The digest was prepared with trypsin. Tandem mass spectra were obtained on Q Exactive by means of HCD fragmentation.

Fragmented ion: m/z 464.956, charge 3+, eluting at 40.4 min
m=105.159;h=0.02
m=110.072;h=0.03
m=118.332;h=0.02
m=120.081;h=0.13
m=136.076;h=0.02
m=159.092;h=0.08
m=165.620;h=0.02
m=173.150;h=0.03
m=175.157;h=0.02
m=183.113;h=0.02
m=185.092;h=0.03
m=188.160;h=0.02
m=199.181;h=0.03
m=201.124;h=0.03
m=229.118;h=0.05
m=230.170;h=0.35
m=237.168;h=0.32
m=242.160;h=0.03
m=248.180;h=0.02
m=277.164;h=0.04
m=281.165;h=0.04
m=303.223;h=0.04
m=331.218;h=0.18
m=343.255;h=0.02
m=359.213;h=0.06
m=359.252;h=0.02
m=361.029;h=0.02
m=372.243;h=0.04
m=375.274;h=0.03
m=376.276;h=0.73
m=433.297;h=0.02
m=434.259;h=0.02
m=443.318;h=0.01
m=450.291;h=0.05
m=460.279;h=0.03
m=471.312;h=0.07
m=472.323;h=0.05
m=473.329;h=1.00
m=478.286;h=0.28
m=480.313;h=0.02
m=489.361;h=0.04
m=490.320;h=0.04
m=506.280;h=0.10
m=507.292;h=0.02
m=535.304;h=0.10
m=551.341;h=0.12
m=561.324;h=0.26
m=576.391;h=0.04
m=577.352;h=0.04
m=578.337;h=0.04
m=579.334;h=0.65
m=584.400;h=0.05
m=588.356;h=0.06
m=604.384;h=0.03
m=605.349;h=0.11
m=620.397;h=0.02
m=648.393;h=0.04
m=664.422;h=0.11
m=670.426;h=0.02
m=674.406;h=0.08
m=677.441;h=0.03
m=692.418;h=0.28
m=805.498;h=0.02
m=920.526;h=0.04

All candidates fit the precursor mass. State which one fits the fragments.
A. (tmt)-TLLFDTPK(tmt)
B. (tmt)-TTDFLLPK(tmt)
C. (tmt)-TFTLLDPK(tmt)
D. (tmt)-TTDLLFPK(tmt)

Answer: C

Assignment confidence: 99%
Labelled peaks:
120.081	F immonium
201.124	internal LD-CO
229.118	internal LD
230.170	tag ion
237.168	y2^2
303.223	a1
331.218	b1
359.252	y1-NH3
376.276	y1
450.291	a2
460.279	b2-H2O
473.329	y2
478.286	b2
551.341	a3
561.324	b3-H2O
579.334	b3
588.356	y3
664.422	a4
674.406	b4-H2O
692.418	b4
805.498	b5
920.526	b6